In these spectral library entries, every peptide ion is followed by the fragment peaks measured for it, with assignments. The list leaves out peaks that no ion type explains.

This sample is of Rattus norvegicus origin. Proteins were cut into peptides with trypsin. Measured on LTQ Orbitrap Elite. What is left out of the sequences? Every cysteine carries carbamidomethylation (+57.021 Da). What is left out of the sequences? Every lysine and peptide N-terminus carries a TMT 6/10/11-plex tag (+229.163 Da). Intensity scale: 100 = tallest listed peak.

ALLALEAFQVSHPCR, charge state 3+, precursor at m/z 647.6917
102.055 37 immonium E
110.071 40 immonium H
120.081 77 immonium F
175.119 31 y1
230.170 49 cleaved tag
276.134 12 internal FQ
414.292 24 b2
415.177 22 y3-NH3
432.203 42 y3
527.375 39 b3
569.265 26 y4
598.413 100 b4
656.292 48 y5
711.498 45 b5
755.360 30 y6
840.547 24 b6
866.410 15 y7-NH3
883.433 19 y7
911.592 28 b7
1030.504 16 y8
Confidence: almost certain, 99%

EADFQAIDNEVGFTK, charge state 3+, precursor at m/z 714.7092
101.071 8 immonium Q
102.055 13 immonium E
120.081 51 immonium F
230.170 100 cleaved tag
331.219 9 a1
332.206 8 y4-H2O^2
359.121 9 internal DNE
376.276 48 y1
477.323 29 y2
545.277 61 b3
624.392 24 y3
681.414 81 y4
692.347 33 b4
780.482 21 y5
820.403 52 b5
891.442 66 b6
892.458 14 y14^2
Confidence: almost certain, 99%

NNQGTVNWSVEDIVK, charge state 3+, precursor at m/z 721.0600
101.071 7 immonium Q
102.055 13 immonium E
159.092 58 immonium W
159.113 5 internal SV-CO
187.108 9 internal SV
214.119 5 internal VN
230.170 75 cleaved tag
273.135 10 internal NW-CO
301.130 8 internal NW
376.276 100 y1
458.256 7 b2
475.345 75 y2
586.320 12 b3
588.429 23 y3
643.336 20 b4
703.456 31 y4
744.383 39 b5
815.465 6 y5-NH3
832.501 33 y5
843.453 37 b6
957.495 52 b7
Confidence: almost certain, 99%

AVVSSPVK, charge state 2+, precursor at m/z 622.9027
230.170 100 cleaved tag
273.212 19 a1
301.207 53 b1
372.281 14 a2
376.276 54 y1
400.276 56 b2
471.348 5 a3
499.344 35 b3
572.397 53 y3
586.376 22 b4
613.897 5 parent-H2O^2
645.413 7 a5
655.399 11 b5-H2O
659.429 24 y4
673.407 22 b5
746.462 31 y5
841.535 3 a7
845.529 27 y6
869.529 10 b7
944.597 15 y7
Confidence: almost certain, 99%

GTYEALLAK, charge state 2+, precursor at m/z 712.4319
102.055 8 immonium E
136.076 13 immonium Y
230.170 100 cleaved tag
287.192 8 b1
360.245 5 a2
376.276 38 y1
388.240 11 b2
447.313 27 y2
523.311 5 a3
551.303 9 b3
560.397 22 y3
652.355 5 a4
673.482 11 y4
680.346 26 b4
703.432 7 parent-H2O^2
744.518 11 y5
751.382 33 b5
864.466 36 b6
977.552 19 b7
Confidence: almost certain, 99%